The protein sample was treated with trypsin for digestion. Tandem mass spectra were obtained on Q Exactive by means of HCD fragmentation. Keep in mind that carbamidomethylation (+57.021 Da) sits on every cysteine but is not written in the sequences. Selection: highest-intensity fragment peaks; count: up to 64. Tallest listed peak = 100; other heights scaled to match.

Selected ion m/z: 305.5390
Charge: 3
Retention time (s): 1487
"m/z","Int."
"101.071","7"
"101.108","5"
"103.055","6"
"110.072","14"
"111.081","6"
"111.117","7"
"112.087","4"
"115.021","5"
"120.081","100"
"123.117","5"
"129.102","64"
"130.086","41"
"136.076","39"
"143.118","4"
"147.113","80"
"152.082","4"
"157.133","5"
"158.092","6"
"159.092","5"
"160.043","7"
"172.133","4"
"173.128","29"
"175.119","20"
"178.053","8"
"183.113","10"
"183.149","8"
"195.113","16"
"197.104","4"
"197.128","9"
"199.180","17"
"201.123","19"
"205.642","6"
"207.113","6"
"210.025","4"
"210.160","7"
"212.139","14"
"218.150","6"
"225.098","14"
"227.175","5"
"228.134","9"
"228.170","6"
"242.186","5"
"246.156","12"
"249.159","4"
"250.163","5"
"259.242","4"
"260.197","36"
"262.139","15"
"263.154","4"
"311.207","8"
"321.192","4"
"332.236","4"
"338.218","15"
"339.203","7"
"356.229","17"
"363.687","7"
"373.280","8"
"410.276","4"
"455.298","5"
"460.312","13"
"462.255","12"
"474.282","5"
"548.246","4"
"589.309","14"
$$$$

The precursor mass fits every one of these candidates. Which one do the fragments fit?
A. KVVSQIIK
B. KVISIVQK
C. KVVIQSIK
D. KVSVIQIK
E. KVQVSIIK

Result: E, KVQVSIIK.

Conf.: 99%
Peaks accounted for:
101.071  Imm-Q
101.108  a(1)
129.102  y(1)-H2O
130.086  y(1)-NH3
147.113  y(1)
210.160  b(2)-H2O
228.170  b(2)
242.186  y(2)-H2O
260.197  y(2)
263.154  b(5)-NH3 2+
338.218  b(3)-H2O
339.203  b(3)-NH3
356.229  b(3)
373.280  y(3)
455.298  b(4)
460.312  y(4)